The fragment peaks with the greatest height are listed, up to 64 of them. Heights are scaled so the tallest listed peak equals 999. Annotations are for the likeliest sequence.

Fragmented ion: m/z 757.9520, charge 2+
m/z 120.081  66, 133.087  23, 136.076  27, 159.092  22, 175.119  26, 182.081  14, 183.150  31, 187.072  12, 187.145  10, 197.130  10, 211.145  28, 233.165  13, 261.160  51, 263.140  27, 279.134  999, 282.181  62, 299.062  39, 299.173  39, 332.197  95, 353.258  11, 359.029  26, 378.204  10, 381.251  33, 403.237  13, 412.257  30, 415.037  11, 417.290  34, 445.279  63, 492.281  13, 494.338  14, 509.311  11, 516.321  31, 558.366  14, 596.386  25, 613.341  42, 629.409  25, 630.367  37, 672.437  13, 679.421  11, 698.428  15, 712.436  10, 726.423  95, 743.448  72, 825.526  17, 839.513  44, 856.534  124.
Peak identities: 182.08: y_1, 279.13: y_2, 378.20: y_3, 261.16: b_2, 332.20: b_3, 445.28: b_4, 558.37: b_5, 629.41: b_6, 743.45: b_7, 856.53: b_8, 726.42: b_7-NH3, 839.51: b_8-NH3, 233.17: a_2, 417.29: a_4, 183.15: LP-CO internal, 197.13: VP internal, 211.15: LP internal, 282.18: PIA internal, 299.17: IAN internal, 381.25: PIAV internal, 412.26: IIAN internal, 120.08: imm. F, 136.08: imm. Y
Proposed peptide: LFAIIANLPIAVPY
Estimated probability: 0.99
Competing matches: -
Modified residues: none | Elemental formula: C76H119N15O17 | Theoretical neutral mass: 1513.8908 Da | Mass error: -0.9 ppm | Matched intensity: 81% | Bond coverage: 10 of 13 | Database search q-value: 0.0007 | Source protein: Sphingolipid delta(4)-desaturase (SMACR_05550, A0A8S8ZTW1) | Species: Sordaria macrospora | Precursor neutral mass: 1513.889 Da | Peptide ends: one end was not made by the enzyme

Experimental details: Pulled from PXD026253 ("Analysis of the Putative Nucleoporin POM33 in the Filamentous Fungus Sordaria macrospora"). Sample source (organism): Sordaria macrospora. Recorded for this sample: material: mycelium; medium: biomalt maize medium (BMM), liquid; time: 3 days growth; extract: anti-TagRFP-T pulldown, in-gel tryptic digest. Peptides were produced with trypsin as the protease. Instrument = Q Exactive HF. The peak lists were processed by MaxQuant, which moves fragments of known charge to their 1+ m/z.